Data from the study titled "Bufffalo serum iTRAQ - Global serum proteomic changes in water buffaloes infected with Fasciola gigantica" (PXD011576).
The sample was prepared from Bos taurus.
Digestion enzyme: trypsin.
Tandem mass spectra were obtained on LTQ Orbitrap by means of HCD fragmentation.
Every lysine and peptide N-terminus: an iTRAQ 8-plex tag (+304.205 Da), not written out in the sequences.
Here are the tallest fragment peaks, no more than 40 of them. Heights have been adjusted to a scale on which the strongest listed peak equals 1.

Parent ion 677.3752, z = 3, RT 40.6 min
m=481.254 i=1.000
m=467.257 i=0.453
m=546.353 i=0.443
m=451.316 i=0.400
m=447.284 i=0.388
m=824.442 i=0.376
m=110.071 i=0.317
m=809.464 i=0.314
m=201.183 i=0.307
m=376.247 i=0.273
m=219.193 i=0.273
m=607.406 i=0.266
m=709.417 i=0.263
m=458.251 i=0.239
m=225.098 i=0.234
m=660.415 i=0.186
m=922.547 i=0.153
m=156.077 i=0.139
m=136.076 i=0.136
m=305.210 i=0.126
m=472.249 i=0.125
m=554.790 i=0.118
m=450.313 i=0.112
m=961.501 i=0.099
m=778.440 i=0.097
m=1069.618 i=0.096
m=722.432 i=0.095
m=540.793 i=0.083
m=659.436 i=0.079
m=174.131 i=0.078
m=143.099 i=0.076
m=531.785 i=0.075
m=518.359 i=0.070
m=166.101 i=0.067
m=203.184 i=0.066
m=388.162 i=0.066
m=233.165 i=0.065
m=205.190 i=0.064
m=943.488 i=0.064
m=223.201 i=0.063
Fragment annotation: {"451.316": "y1 +K", "607.406": "y3 +GV", "722.432": "y4 +D", "809.464": "y5 +S", "922.547": "y6 +I", "1069.618": "y7 +F", "376.247": "b1 +A", "447.284": "b2 +A", "546.353": "b3 +V", "709.417": "b4 +Y", "824.442": "b5 +N(deam)", "961.501": "b6 +H", "481.254": "b6^2+", "554.790": "b7^2+ +F", "943.488": "b6-H2O", "472.249": "b6-H2O^2+", "518.359": "a3", "110.071": "imm. H", "136.076": "imm. Y", "305.210": "intact tag"}
Peptide call: AAVYN(deam)HFISDGVK
Probability: 0.99
Formula: C79[13C]14H144N22[15N]2O26
Mass error: -2.8 ppm
Cleavages seen: 11 of 12
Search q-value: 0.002
Source protein: Complement C3 (C3, Q2UVX4)
Residues: 913-925
Taxon: Bos taurus